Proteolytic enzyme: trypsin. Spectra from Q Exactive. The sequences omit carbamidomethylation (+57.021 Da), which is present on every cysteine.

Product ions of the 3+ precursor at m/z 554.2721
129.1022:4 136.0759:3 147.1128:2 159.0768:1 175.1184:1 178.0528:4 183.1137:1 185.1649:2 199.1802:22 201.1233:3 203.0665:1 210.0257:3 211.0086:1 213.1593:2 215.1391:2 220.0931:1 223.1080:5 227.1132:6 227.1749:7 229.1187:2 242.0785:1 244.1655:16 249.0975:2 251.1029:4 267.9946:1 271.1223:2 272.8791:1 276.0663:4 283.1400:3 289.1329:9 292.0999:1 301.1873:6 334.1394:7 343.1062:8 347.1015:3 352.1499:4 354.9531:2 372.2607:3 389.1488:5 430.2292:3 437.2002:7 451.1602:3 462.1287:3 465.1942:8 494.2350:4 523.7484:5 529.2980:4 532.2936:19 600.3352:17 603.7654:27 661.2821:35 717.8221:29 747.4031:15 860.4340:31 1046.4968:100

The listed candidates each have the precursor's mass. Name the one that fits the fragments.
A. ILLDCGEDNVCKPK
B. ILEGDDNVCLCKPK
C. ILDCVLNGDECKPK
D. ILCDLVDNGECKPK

A, which is ILLDCGEDNVCKPK. Totals of matched b and y ions: 11 for A, 6 for B, 6 for C and 8 for D.

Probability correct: 99%
Fragment assignments: [(147.1128, "y1"), (244.1655, "y2"), (372.2607, "y3"), (532.2936, "y4"), (860.4340, "y7"), (1046.4968, "y9"), (523.7484, "y9^2"), (603.7654, "y10^2"), (661.2821, "y11^2"), (717.8221, "y12^2"), (227.1749, "b2"), (129.1022, "y1-18"), (199.1802, "a2"), (201.1233, "int LD-28"), (229.1187, "int LD"), (276.0663, "int DC"), (289.1329, "int CK"), (347.1015, "int CGE"), (389.1488, "int LDC"), (462.1287, "int DCGE")]